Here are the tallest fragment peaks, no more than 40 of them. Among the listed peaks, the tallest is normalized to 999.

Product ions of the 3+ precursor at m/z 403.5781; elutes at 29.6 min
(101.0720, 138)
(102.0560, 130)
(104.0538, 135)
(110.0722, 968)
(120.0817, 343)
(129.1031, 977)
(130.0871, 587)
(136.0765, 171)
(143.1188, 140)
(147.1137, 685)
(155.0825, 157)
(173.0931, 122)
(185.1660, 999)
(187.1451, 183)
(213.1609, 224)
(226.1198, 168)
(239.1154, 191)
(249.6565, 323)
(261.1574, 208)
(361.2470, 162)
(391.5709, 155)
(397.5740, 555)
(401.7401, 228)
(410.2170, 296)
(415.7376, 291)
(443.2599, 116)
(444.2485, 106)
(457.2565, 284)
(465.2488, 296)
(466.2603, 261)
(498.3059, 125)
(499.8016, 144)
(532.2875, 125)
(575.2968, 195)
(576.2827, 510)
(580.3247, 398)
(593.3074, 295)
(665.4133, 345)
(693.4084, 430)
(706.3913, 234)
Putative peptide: EAARLGIHTIK, probability 90%
Modified residues: none; Molecular formula: C53H93N17O15; Theoretical neutral mass: 1207.7037 Da; Precursor mass error: +7.2 ppm; Source protein: Acyl-CoA dehydrogenase family member 10 (ACAD10, Q6JQN1); Order not fixed by the main ion series: E1-I7, T9-I10
Marked peaks: 147.1137 = y1; 361.2470 = y3; 498.3059 = y4; 249.6565 = y4^2; 129.1031 = y1-H2O; 130.0871 = y1-NH3; 410.2170 = b4-H2O; 580.3247 = b6-H2O; 693.4084 = b7-H2O; 415.7376 = b8-H2O^2; 466.2603 = b9-H2O^2; 102.0560 = a1; 173.0931 = a2; 397.5740 = precursor-H2O^3; 239.1154 = internal-HT; 110.0722 = H immonium

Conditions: Sample: Homo sapiens. The sample: method: Q Exactive, LC-MS/MS. enzyme=trypsin. Fragment ions were generated by HCD.